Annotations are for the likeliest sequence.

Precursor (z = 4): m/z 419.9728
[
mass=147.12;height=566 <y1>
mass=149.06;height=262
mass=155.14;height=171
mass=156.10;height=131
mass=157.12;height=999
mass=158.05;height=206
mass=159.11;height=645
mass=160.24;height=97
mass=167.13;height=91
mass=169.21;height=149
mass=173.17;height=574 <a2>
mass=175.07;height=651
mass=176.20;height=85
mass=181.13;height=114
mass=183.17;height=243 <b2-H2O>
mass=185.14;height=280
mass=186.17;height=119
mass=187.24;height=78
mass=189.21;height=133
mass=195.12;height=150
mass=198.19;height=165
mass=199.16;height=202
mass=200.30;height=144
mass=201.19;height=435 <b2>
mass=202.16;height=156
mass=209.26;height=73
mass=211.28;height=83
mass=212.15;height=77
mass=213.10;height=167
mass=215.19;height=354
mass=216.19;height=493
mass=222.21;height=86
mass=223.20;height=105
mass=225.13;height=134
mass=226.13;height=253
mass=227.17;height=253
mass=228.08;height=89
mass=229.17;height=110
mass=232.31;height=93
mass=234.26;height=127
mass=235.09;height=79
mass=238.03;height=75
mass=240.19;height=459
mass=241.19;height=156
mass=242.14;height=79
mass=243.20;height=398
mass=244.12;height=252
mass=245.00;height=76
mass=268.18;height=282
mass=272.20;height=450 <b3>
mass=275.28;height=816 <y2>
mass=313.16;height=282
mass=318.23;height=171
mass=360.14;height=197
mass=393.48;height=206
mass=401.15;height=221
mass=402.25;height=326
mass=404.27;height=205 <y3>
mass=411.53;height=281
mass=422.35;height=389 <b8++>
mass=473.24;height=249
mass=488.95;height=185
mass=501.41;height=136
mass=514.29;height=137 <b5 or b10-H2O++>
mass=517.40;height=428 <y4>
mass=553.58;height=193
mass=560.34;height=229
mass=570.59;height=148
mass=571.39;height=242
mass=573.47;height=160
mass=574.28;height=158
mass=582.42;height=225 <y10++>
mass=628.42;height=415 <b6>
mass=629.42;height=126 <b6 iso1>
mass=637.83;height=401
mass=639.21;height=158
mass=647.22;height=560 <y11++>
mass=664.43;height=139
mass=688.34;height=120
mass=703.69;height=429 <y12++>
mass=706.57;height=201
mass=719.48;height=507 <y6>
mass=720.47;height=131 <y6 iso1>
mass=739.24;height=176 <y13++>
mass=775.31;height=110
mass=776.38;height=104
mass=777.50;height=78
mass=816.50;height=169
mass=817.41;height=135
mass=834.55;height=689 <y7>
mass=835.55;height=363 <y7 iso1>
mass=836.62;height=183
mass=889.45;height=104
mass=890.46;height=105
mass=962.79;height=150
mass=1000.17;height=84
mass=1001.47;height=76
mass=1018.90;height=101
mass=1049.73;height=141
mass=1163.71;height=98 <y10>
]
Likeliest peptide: ISALENSKN[Deamidated]SDLEKK [fairly confident]
Modifications: deamidation on N9
Elemental formula: C70H121N19O28
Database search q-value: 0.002
Observed mass: 1675.862 Da

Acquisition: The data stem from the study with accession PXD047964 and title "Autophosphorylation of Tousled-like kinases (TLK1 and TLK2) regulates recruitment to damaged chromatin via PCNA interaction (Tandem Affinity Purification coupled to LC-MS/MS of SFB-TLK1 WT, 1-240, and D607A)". This sample is of Homo sapiens origin. Experimental condition: strain: HEK293T; material: cells; treatment: tandem affinity purification with SFB-TLK1 bait; extract: streptavidin and S-protein affinity purified complexes. Digested with trypsin. The mass spectrometer was Orbitrap Fusion Lumos. Expect fragment mass errors of up to 0.5 m/z.